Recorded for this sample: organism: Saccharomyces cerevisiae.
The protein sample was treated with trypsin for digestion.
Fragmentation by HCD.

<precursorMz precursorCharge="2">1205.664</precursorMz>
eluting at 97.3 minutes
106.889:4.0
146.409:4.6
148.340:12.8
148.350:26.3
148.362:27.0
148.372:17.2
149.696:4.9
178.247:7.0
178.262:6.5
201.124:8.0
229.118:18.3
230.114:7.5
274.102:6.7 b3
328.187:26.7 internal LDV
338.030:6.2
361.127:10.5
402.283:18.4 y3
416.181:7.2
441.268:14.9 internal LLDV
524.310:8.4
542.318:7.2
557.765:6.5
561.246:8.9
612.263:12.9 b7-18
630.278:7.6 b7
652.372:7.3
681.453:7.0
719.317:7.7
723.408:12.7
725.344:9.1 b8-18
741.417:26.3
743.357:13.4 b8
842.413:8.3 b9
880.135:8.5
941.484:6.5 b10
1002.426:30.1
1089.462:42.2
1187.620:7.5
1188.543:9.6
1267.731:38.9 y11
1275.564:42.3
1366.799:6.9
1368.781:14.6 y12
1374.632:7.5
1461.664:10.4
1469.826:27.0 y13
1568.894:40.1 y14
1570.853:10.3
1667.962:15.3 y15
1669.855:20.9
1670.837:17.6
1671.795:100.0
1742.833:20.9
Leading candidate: ESGIDGALVVTTPQEVALLDVRK
Confidence: fairly confident, 90%
Competing matches: none found
Modifications: none; Intensity explained: 30%; Observed mass: 2409.313 Da